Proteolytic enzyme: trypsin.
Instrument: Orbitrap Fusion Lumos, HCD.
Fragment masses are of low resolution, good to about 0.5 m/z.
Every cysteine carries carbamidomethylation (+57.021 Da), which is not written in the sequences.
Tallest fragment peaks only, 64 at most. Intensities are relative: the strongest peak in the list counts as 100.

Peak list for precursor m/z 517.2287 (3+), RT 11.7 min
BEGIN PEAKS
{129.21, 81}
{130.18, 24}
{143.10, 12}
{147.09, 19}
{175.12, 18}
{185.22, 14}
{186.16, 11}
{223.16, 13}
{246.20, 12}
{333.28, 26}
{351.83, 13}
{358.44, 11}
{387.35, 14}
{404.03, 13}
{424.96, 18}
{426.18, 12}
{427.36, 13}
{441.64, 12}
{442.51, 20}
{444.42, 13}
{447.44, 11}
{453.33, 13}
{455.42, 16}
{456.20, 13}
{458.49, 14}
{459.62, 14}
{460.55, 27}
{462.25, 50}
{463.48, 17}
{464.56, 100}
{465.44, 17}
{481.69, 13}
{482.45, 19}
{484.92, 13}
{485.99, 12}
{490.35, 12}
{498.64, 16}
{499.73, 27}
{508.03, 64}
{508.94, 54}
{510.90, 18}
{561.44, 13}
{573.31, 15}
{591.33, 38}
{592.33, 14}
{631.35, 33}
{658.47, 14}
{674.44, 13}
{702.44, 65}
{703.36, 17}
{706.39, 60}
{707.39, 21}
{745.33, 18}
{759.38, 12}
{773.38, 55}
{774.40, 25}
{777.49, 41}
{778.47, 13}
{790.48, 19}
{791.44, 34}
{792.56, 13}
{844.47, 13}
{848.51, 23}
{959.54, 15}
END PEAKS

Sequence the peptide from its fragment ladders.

The neutral mass is 1548.664 Da for the 3+ precursor at m/z 517.2287.

y series, C-terminal residue first, counted from water plus a proton (19.018):
y1 175.12: +156.10 = R
y2 246.20: +71.08 = A
y3 333.28: +87.08 = S
y4 462.25: +128.97 = E
y5 591.33: +129.08 = E
y6 706.39: +115.06 = D
y7 777.49: +71.10 = A
y8 848.51: +71.02 = A
MH+ minus the last y ion: 701.16 = a gap, left open

In the b series, reading runs from the N-terminus and begins at a proton (1.007):
b ion 631.35: +630.34 = a gap, left open
b ion 702.44: +71.09 = A
b ion 773.38: +70.94 = A
b ion 844.47: +71.09 = A
b ion 959.54: +115.07 = D

That gives <630.34>AAADEESAR; these steps do not settle the rest.

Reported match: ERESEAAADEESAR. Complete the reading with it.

630.34: ERESE, 630.261 by calculation
Its calculated mass is 1548.665 Da, and the precursor gives 1548.664.

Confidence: confident, 99%
Assignments:
702.44 → b6
706.39 → y6
773.38 → b7
462.25 → y4
777.49 → y7
591.33 → y5
631.35 → b5
460.55 → y9^2
333.28 → y3
774.40 → b7+i
848.51 → y8
707.39 → y6+i
175.12 → y1
424.96 → y8^2
703.36 → b6+i
959.54 → b9
573.31 → y5-H2O
387.35 → b7^2 or a3
592.33 → y5+i
844.47 → b8
778.47 → y7+i
674.44 → a6
351.83 → b6^2
246.20 → y2